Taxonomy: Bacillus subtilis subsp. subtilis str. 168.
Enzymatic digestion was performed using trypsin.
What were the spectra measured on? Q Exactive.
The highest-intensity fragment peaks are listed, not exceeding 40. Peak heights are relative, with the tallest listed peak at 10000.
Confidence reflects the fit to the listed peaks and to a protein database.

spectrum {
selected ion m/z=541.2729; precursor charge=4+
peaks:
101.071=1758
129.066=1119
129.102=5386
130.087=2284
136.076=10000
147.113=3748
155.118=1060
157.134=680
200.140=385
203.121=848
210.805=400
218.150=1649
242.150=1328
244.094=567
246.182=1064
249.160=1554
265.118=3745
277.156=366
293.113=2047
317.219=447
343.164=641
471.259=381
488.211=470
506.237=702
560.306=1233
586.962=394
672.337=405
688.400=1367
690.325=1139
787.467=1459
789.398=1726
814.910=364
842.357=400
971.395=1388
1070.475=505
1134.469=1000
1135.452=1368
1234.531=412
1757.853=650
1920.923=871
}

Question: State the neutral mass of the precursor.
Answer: Mass (neutral) 2161.062 Da, computed as (m/z − 1.00728) × 4.

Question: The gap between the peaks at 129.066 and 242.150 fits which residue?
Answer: A gap of 113.084 fits leucine or isoleucine (L/I), residue mass 113.084.

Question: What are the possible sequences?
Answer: GAIYEGRPNGMNDVKNEVAK - 0.99

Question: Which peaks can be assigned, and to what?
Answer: 101.071: a2, 129.066: b2, 129.102: y1-18, 130.087: y1-17, 136.076: Y immonium, 147.113: y1, 200.140: y2-18, 218.150: y2, 242.150: b3, 244.094: int(NE), 249.160: int(IY-28), 265.118: int(YE-28), 277.156: int(IY), 293.113: int(YE), 317.219: y3, 343.164: int(NEV), 471.259: int(VKNE), 506.237: int(YEGR), 560.306: y5, 688.400: y6, 787.467: y7, 814.910: y15^2, 1757.853: y16, 1920.923: y17

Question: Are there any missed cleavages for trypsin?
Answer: n = 1; after K15.

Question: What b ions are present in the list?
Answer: b2 and b3.

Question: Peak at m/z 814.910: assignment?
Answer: Identity of m/z 814.910: y15^2 - the last 15 residues (GRPNGMNDVKNEVAK), charge 2+.

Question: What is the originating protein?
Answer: Bifunctional malic/malolactic enzyme (ytsJ, O34962), residues 218 to 237.